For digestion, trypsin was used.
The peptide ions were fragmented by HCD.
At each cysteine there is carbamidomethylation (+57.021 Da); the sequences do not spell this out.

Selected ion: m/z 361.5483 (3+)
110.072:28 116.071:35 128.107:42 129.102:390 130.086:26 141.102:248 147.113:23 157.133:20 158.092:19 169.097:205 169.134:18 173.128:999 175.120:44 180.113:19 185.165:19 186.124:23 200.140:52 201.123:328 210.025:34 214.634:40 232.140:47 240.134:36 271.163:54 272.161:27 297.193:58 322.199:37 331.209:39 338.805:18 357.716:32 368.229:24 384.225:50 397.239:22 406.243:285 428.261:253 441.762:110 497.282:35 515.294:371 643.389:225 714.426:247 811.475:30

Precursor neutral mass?
1081.623 Da, which is the difference m/z − 1.00728 multiplied by 3.

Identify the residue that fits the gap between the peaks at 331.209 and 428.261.
Taking the difference yields 97.052, in agreement with proline (P), residue mass 97.053.

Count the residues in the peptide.
11 residues long.

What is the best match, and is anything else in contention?
SLAPAKSPVGR
ID confidence: 0.99

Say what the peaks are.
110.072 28 none
116.071 35 none
128.107 42 none
129.102 390 none
130.086 26 none
141.102 248 AP-CO internal
147.113 23 none
157.133 20 none
158.092 19 y_1-NH3
169.097 205 AP internal
169.134 18 none
173.128 999 a_2
175.120 44 y_1
180.113 19 none
185.165 19 none
186.124 23 none
200.140 52 AK internal
201.123 328 b_2
210.025 34 none
214.634 40 y_4 2+
232.140 47 y_2
240.134 36 APA internal
271.163 54 y_8 3+
272.161 27 b_3
297.193 58 PAK internal
322.199 37 y_6 2+
331.209 39 y_3
338.805 18 none
357.716 32 y_7 2+
368.229 24 APAK internal
384.225 50 PAKS internal
397.239 22 y_8-H2O 2+
406.243 285 y_8 2+
428.261 253 y_4
441.762 110 y_9 2+
497.282 35 y_5-H2O
515.294 371 y_5
643.389 225 y_6
714.426 247 y_7
811.475 30 y_8